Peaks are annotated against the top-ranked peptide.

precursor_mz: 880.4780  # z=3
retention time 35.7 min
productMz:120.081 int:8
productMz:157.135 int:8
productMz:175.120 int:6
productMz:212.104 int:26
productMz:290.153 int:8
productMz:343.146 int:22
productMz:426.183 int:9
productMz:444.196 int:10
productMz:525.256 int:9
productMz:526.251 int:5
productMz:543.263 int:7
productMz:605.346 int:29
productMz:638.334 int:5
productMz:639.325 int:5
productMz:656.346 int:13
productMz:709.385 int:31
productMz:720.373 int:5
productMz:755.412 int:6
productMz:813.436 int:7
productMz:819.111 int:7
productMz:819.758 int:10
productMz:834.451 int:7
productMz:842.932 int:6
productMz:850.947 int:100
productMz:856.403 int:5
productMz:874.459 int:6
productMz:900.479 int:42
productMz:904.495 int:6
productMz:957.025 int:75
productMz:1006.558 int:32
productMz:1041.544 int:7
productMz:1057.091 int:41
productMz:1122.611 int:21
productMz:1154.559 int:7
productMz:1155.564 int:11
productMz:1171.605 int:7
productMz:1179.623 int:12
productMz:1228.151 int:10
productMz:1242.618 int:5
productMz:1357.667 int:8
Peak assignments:
157.135  a2
175.120  y1
212.104  int. PN
343.146  int. PNM
444.196  int. PNMT
543.263  int. PNMTV
656.346  int. PNMTVL
709.385  y13^2+
850.947  y16^2+
900.479  y17^2+
957.025  y18^2+
1006.558  y19^2+
1057.091  y20^2+
1122.611  y21^2+
1179.623  y22^2+
1228.151  y23^2+
Candidate: ALPNMTVLVPADGTETRQMILAAAR
Chance of being right: 90%
Modifications: none
Calculated mass: 2638.3935 Da
Mass error: +7.1 ppm
Matched intensity: 71%
Bond coverage: 10 of 24
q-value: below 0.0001
From protein: Transketolase C-terminal/Pyruvate-ferredoxin oxidoreductase domain II (DEACI_0330, A0A8S0VVK4)

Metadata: Sample organism: Acididesulfobacillus acetoxydans. Conditions of this sample: strain: DSM 29876; material: cells; medium: anoxic basal medium with glycerol and yeast extract; time: mid-exponential phase; treatment: sulfate as electron acceptor (20 mM sulfate). Protein cleavage by trypsin. Fragmentation was carried out by HCD, with Orbitrap Exploris 480 as the instrument.